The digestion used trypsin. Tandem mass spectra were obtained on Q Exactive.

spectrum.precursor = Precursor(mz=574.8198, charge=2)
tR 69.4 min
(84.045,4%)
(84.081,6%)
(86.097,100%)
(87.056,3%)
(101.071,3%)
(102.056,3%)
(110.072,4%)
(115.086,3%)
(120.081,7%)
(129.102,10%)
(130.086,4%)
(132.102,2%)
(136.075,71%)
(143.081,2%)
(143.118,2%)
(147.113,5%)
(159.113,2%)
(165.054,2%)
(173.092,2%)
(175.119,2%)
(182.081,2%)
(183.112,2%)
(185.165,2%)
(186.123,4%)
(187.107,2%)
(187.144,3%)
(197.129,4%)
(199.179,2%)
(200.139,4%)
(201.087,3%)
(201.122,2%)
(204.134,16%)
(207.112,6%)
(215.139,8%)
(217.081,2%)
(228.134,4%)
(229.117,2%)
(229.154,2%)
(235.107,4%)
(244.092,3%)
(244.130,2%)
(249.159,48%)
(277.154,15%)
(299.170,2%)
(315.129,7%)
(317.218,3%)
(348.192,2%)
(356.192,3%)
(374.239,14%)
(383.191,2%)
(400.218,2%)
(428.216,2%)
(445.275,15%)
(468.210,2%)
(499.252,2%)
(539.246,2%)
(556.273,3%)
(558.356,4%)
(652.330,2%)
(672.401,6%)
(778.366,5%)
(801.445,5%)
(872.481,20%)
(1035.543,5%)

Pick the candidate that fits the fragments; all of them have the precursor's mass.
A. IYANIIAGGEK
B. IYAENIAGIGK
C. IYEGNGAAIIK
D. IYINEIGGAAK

Final answer: B, IYAENIAGIGK.

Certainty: 0.99
Ions assigned: {"y1 +K": 147.113, "y2 +G": 204.134, "y3 +I": 317.218, "y4 +G": 374.239, "y5 +A": 445.275, "y6 +I": 558.356, "y7 +N": 672.401, "y8 +E": 801.445, "y9 +A": 872.481, "y10 +Y": 1035.543, "b2 +IY": 277.154, "b3 +A": 348.192, "y1-H2O": 129.102, "y1-NH3": 130.086, "y2-H2O": 186.123, "y2-NH3": 187.107, "a2": 249.159, "internal AE-CO": 173.092, "internal NI-CO": 200.139, "internal AE": 201.087, "internal YA-CO": 207.112, "internal NI": 228.134, "internal YA": 235.107, "internal EN": 244.092, "internal NIA": 299.170, "internal AEN": 315.129, "internal NIAG": 356.192, "internal AENI": 428.216, "E-H2O immonium": 84.045, "K-NH3 immonium": 84.081, "L/I immonium": 86.097, "N immonium": 87.056, "E immonium": 102.056, "Y immonium": 136.075}